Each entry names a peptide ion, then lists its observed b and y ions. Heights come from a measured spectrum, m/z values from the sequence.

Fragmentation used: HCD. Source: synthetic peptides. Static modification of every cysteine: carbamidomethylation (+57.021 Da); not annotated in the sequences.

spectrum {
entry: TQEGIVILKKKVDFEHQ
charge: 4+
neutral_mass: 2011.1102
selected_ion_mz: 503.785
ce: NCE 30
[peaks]
pic 692.901 intensité 100 = y11²⁺
pic 595.009 intensité 92 = y15³⁺
pic 230.114 intensité 91 = b2
pic 742.435 intensité 90 = y12²⁺
pic 636.359 intensité 79 = y10²⁺
pic 551.994 intensité 68 = y14³⁺
pic 147.076 intensité 64 = y1
pic 495.293 intensité 59 = y12³⁺
pic 579.817 intensité 51 = y9²⁺
pic 284.135 intensité 29 = y2
pic 774.342 intensité 24 = y6
pic 675.273 intensité 23 = y5
pic 560.246 intensité 23 = y4
pic 515.769 intensité 21 = y8²⁺
pic 827.488 intensité 19 = y14²⁺
pic 462.270 intensité 19 = y11³⁺
pic 532.987 intensité 14 = y13³⁺
pic 902.437 intensité 13 = y7
pic 359.156 intensité 10 = b3
pic 637.695 intensité 10 = y16³⁺
pic 451.722 intensité 10 = y7²⁺
pic 424.575 intensité 9 = y10³⁺
pic 529.262 intensité 9 = b5
pic 1030.532 intensité 8 = y8
pic 798.977 intensité 8 = y13²⁺
pic 416.178 intensité 7 = b4
pic 413.178 intensité 5 = y3
pic 622.688 intensité 4 = b16³⁺
pic 1158.627 intensité 3 = y9
pic 386.880 intensité 2 = y9³⁺
}

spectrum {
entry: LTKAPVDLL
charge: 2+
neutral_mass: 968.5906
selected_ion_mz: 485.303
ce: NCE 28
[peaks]
pic 725.419 intensité 100 = b7
pic 132.102 intensité 41 = y1
pic 838.503 intensité 31 = b8
pic 414.271 intensité 22 = b4
pic 755.466 intensité 21 = y7
pic 245.186 intensité 21 = y2
pic 363.213 intensité 17 = b7²⁺
pic 856.514 intensité 17 = y8
pic 215.139 intensité 11 = b2
pic 556.334 intensité 10 = y5
pic 610.392 intensité 8 = b6
pic 343.234 intensité 7 = b3
pic 419.755 intensité 6 = b8²⁺
pic 627.371 intensité 4 = y6
pic 360.213 intensité 2 = y3
}

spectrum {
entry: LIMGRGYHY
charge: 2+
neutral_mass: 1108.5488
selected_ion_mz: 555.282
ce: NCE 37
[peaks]
pic 883.388 intensité 100 = y7
pic 791.423 intensité 26 = b7
pic 996.472 intensité 25 = y8
pic 319.140 intensité 25 = y2
pic 752.347 intensité 23 = y6
pic 182.081 intensité 18 = y1
pic 227.175 intensité 15 = b2
pic 628.360 intensité 7 = b6
pic 498.740 intensité 7 = y8²⁺
pic 928.482 intensité 5 = b8
pic 539.225 intensité 5 = y4
pic 442.198 intensité 4 = y7²⁺
pic 482.203 intensité 2 = y3
pic 464.745 intensité 2 = b8²⁺
pic 270.116 intensité 1 = y4²⁺
pic 376.677 intensité 1 = y6²⁺
pic 415.237 intensité 1 = b4
}

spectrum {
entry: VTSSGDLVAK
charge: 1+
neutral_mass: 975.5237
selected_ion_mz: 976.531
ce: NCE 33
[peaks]
pic 660.320 intensité 100 = b7
pic 547.236 intensité 93 = b6
pic 317.218 intensité 64 = y3
pic 430.302 intensité 50 = y4
pic 218.150 intensité 44 = y2
pic 776.415 intensité 29 = y8
pic 689.383 intensité 25 = y7
pic 147.113 intensité 23 = y1
pic 201.123 intensité 22 = b2
pic 759.388 intensité 21 = b8
pic 432.209 intensité 21 = b5
pic 602.351 intensité 20 = y6
pic 877.463 intensité 14 = y9
pic 545.329 intensité 14 = y5
}

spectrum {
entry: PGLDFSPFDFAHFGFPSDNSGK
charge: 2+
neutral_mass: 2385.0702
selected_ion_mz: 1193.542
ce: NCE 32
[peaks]
pic 704.321 intensité 100 = y7
pic 383.193 intensité 77 = b4
pic 908.411 intensité 38 = y9
pic 1055.479 intensité 32 = y10
pic 405.209 intensité 32 = y4
pic 1769.792 intensité 25 = y16
pic 1192.538 intensité 25 = y11
pic 155.081 intensité 23 = b2
pic 617.293 intensité 23 = b6
pic 976.441 intensité 18 = b9
pic 268.166 intensité 18 = b3
pic 1410.644 intensité 16 = y13
pic 530.261 intensité 16 = b5
pic 1682.764 intensité 14 = b15
pic 1331.605 intensité 14 = b12
pic 885.400 intensité 13 = y16²⁺
pic 851.389 intensité 13 = y8
pic 291.166 intensité 12 = y3
pic 1263.575 intensité 11 = y12
pic 520.236 intensité 10 = y5
pic 1478.674 intensité 9 = b13
pic 1002.450 intensité 8 = y18²⁺
pic 607.268 intensité 8 = y6
pic 1525.671 intensité 8 = y14
pic 1856.824 intensité 7 = y17
pic 928.916 intensité 7 = y17²⁺
pic 1535.695 intensité 6 = b14
pic 204.134 intensité 6 = y2
pic 1116.505 intensité 4 = y20²⁺
pic 861.414 intensité 4 = b8
pic 1059.963 intensité 3 = y19²⁺
pic 991.441 intensité 3 = b18²⁺
pic 1123.510 intensité 3 = b10
pic 714.346 intensité 3 = b7
pic 147.113 intensité 3 = y1
pic 1145.016 intensité 3 = y21²⁺
pic 1120.490 intensité 2 = b21²⁺
pic 890.412 intensité 2 = b16²⁺
pic 1048.463 intensité 2 = b19²⁺
pic 1672.739 intensité 2 = y15
pic 763.339 intensité 2 = y14²⁺
pic 1981.875 intensité 1 = b18
pic 768.351 intensité 1 = b14²⁺
}

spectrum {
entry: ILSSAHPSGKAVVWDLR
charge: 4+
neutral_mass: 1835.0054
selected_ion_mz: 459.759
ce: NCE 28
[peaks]
pic 537.286 intensité 100 = y15³⁺
pic 288.203 intensité 62 = y2
pic 574.981 intensité 42 = y16³⁺
pic 589.309 intensité 41 = y4
pic 227.175 intensité 40 = b2
pic 614.346 intensité 34 = y11²⁺
pic 688.378 intensité 30 = y5
pic 805.426 intensité 17 = y15²⁺
pic 565.819 intensité 15 = y10²⁺
pic 175.119 intensité 12 = y1
pic 787.446 intensité 10 = y6
pic 508.276 intensité 10 = y14³⁺
pic 403.230 intensité 10 = y3
pic 761.910 intensité 8 = y14²⁺
pic 858.483 intensité 8 = y7
pic 455.586 intensité 8 = y12³⁺
pic 479.265 intensité 6 = y13³⁺
pic 682.875 intensité 6 = y12²⁺
pic 409.900 intensité 5 = y11³⁺
pic 344.692 intensité 4 = y5²⁺
}